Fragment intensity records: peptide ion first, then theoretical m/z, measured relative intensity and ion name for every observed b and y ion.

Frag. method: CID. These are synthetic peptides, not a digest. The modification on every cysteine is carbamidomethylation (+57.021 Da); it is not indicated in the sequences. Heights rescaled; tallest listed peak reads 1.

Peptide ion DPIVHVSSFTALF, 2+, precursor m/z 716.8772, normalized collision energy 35
<peaks>
(279.170 0.06) <y2>
(326.171 0.01) <b3>
(350.207 0.01) <y3>
(425.239 0.02) <b4>
(451.255 0.03) <y4>
(577.796 0.43) <b11 2+>
(598.324 0.02) <y5>
(634.338 1.00) <b12 2+>
(659.364 0.10) <y12 2+>
(661.367 0.04) <b6>
(685.356 0.03) <y6>
(748.399 0.02) <b7>
(982.499 0.07) <b9>
(1008.515 0.02) <y9>
(1083.547 0.05) <b10>
(1154.584 0.21) <b11>
(1267.668 0.03) <b12>
</peaks>

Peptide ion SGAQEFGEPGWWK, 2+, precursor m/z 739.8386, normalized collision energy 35
<peaks>
(333.192 0.17) <y2>
(344.156 0.04) <b4>
(473.199 0.09) <b5>
(519.271 0.03) <y3>
(576.293 0.02) <y4>
(620.267 0.17) <b6>
(632.293 0.09) <y10 2+>
(667.812 0.06) <y11 2+>
(673.346 1.00) <y5>
(677.289 0.04) <b7>
(802.388 0.11) <y6>
(806.332 0.44) <b8>
(859.410 0.52) <y7>
(903.384 0.01) <b9>
(960.406 0.03) <b10>
(1006.478 0.41) <y8>
(1135.521 0.19) <y9>
(1146.485 0.27) <b11>
(1332.564 0.08) <b12>
</peaks>

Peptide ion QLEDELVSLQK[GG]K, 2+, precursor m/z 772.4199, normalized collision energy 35
<peaks>
(242.150 0.01) <b2>
(371.193 0.04) <b3>
(389.251 0.10) <y2>
(486.219 0.02) <b4>
(517.309 0.17) <y3>
(529.814 0.02) <y8 2+>
(587.327 0.04) <y9 2+>
(615.262 0.03) <b5>
(630.393 0.15) <y4>
(651.849 0.03) <y10 2+>
(699.367 0.05) <b11 2+>
(708.391 0.03) <y11 2+>
(717.425 1.00) <y5>
(728.346 0.06) <b6>
(816.494 0.36) <y6>
(827.415 0.10) <b7>
(914.447 0.02) <b8>
(929.578 0.15) <y7>
(1027.531 0.02) <b9>
(1058.620 0.08) <y8>
(1155.589 0.02) <b10>
(1173.647 0.07) <y9>
(1302.690 0.07) <y10>
(1397.727 0.02) <b11>
</peaks>

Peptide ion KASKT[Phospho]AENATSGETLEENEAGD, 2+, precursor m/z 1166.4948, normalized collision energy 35
<peaks>
(391.146 0.01) <y4>
(415.266 0.47) <b4>
(505.189 0.11) <y5>
(585.264 0.02) <b11 2+>
(596.280 0.07) <b5>
(613.774 0.02) <b12 2+>
(634.231 0.21) <y6>
(667.317 0.14) <b6>
(678.296 0.05) <b13 2+>
(728.819 0.05) <b14 2+>
(763.274 0.33) <y7>
(785.361 0.08) <b15 2+>
(796.360 0.46) <b7>
(849.883 0.11) <b16 2+>
(876.358 0.25) <y8>
(910.403 0.35) <b8>
(914.404 0.13) <b17 2+>
(971.425 0.24) <b18 2+>
(977.406 0.59) <y9>
(981.440 0.49) <b9>
(1023.413 0.12) <y19 2+>
(1035.947 0.55) <b19 2+>
(1066.929 0.24) <y20 2+>
(1071.465 1.00) <b20 2+>
(1082.488 0.49) <b10>
(1099.976 0.94) <b21 2+>
(1102.447 0.34) <y21 2+>
(1106.448 0.11) <y10>
(1169.520 0.01) <b11>
(1226.541 0.13) <b12>
(1250.502 0.34) <y12>
(1351.550 0.47) <y13>
(1355.584 0.47) <b13>
(1422.587 0.26) <y14>
(1456.632 0.16) <b14>
(1536.630 0.42) <y15>
(1569.716 0.40) <b15>
(1665.672 0.18) <y16>
(1698.758 0.44) <b16>
(1736.709 0.30) <y17>
(1827.801 0.25) <b17>
(1917.723 0.02) <y18>
(1941.844 0.05) <b18>
</peaks>

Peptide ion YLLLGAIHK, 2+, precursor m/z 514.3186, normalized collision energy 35
<peaks>
(277.155 0.50) <b2>
(284.172 0.04) <y2>
(376.245 0.15) <y7 2+>
(390.239 0.34) <b3>
(397.256 0.05) <y3>
(432.787 0.07) <y8 2+>
(468.293 0.05) <y4>
(503.323 0.08) <b4>
(525.314 0.50) <y5>
(560.344 0.02) <b5>
(631.381 0.04) <b6>
(638.398 0.53) <y6>
(744.465 0.03) <b7>
(751.482 1.00) <y7>
(864.567 0.03) <y8>
(881.524 0.14) <b8>
</peaks>

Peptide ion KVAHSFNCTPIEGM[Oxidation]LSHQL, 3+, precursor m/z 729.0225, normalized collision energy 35
<peaks>
(242.629 0.03) <y4 2+>
(260.160 0.02) <y2>
(299.208 0.03) <b3>
(392.709 0.03) <b7 2+>
(397.219 0.18) <y3>
(436.267 0.05) <b4>
(465.721 0.02) <y8 2+>
(472.724 0.10) <b8 2+>
(484.251 0.11) <y4>
(523.299 0.54) <b5>
(570.790 0.89) <y10 2+>
(571.774 0.18) <b10 2+>
(597.336 0.10) <y5>
(621.313 0.13) <y11 2+>
(628.316 0.49) <b11 2+>
(670.367 0.20) <b6>
(692.838 0.87) <b12 2+>
(701.329 0.39) <y12 2+>
(721.348 0.25) <b13 2+>
(744.371 0.05) <y6>
(784.410 0.05) <b7>
(794.866 0.08) <b14 2+>
(801.392 0.38) <y7>
(831.884 0.03) <y14 2+>
(851.408 0.16) <b15 2+>
(875.400 0.05) <y15 2+>
(894.924 0.23) <b16 2+>
(930.435 0.34) <y8>
(943.930 0.02) <y16 2+>
(944.441 0.11) <b8>
(963.453 0.13) <b17 2+>
(979.448 1.00) <y17 2+>
(1027.483 0.20) <b18 2+>
(1028.983 0.79) <y18 2+>
(1043.519 0.07) <y9>
(1045.488 0.33) <b9>
(1140.572 0.46) <y10>
(1142.541 0.10) <b10>
(1255.625 0.02) <b11>
</peaks>